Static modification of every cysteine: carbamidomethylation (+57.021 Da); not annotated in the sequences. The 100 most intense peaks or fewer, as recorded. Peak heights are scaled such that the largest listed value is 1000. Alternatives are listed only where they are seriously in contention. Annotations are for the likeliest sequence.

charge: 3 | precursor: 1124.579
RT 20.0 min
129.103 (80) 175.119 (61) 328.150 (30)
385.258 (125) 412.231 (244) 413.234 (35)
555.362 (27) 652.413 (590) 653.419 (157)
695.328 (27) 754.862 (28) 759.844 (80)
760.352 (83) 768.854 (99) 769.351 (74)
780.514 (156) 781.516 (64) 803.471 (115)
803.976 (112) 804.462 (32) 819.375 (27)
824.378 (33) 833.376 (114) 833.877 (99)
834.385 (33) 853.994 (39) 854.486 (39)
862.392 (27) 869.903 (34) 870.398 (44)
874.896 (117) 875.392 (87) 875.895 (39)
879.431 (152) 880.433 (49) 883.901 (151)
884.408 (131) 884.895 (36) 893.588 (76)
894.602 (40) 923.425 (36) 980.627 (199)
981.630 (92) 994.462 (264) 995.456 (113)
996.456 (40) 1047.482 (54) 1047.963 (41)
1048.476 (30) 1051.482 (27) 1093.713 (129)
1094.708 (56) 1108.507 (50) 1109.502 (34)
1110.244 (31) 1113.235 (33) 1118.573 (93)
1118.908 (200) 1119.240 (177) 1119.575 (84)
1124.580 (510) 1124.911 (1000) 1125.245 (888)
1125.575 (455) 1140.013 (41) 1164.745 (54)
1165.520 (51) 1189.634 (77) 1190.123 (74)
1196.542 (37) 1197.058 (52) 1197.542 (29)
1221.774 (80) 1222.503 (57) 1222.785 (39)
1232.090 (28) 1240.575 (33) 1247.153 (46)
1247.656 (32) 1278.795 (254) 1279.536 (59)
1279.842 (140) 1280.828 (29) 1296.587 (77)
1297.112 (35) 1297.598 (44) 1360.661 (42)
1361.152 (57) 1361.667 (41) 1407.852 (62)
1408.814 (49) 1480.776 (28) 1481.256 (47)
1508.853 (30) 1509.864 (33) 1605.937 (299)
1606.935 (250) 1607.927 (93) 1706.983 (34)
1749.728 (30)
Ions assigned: parent+++ isotope = 1124.911, parent+++ 2nd isotope = 1125.245, y_6 = 652.413, parent+++ = 1124.580, parent+++ 3rd isotope = 1125.575, y_16 = 1605.937, b_10 = 994.462, y_13 = 1278.795, y_16 isotope = 1606.935, b_4 = 412.231, parent-H2O+++ isotope = 1118.908, y_9 = 980.627, parent-H2O+++ 2nd isotope = 1119.240, y_6 isotope = 653.419, y_7 = 780.514, b_9 = 879.431, b_19++ = 883.901, b_19++ isotope = 884.408, y_10 = 1093.713, y_3 = 385.258, b_19-H2O++ = 874.896, y_16++ = 803.471, b_18++ = 833.376, y_16++ isotope = 803.976, b_18++ isotope = 833.877, b_17++ = 768.854, y_16 2nd isotope = 1607.927, parent-H2O+++ = 1118.573, y_9 isotope = 981.630, b_19-H2O++ isotope = 875.392, parent-H2O+++ 3rd isotope = 1119.575, b_17-NH3++ = 760.352, y_12 = 1221.774, b_17-H2O++ = 759.844, y_25++ = 1189.634, y_8 = 893.588, b_17++ isotope = 769.351, y_7 isotope = 781.516, y_14 = 1407.852, y_1 = 175.119, b_29++ isotope = 1361.152, y_10 isotope = 1094.708, b_22++ = 1047.482, y_11 = 1164.745, b_13 = 1165.520, b_12 = 1108.507, b_9 isotope = 880.433, y_26++ = 1247.153, b_29++ = 1360.661, b_25++ = 1140.013, b_19-H2O++ 2nd isotope = 875.895, y_12 isotope = 1222.785, y_17++ = 853.994, b_26++ = 1196.542, b_20-H2O++ = 923.425, b_4 isotope = 413.234, b_12 isotope = 1109.502, y_17 = 1706.983, b_18++ 2nd isotope = 834.385, b_18-H2O++ = 824.378, y_26++ isotope = 1247.656, ETP internal = 328.150, y_31++ = 1480.776, b_11 = 1051.482, b_9-NH3 = 862.392, y_5 = 555.362, b_16-H2O++ = 695.328
Peptide: APSRPPTGDDGGGGGKEETPTEGGALSLKPGLPIR, firm, 99%
Calculated monoisotopic mass: 3370.7117 Da | Intensity explained: 86% | Protein: Lipopolysaccharide-responsive and beige-like anchor protein (Lrba, Q9ESE1) | Protein positions: 8-42 | Taxon: Mus musculus | Neutral mass: 3370.715 Da | Order taken from the database: A1-R4, P5-D9, G14-E17, P20-T21, G31-L32, P33-I34

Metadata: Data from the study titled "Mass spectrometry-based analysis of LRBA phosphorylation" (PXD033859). Species of origin: Mus musculus. Experimental condition: strain: HEK293T; extract: trypsin digest. Protease: trypsin. The instrument in this experiment was Orbitrap Fusion Lumos.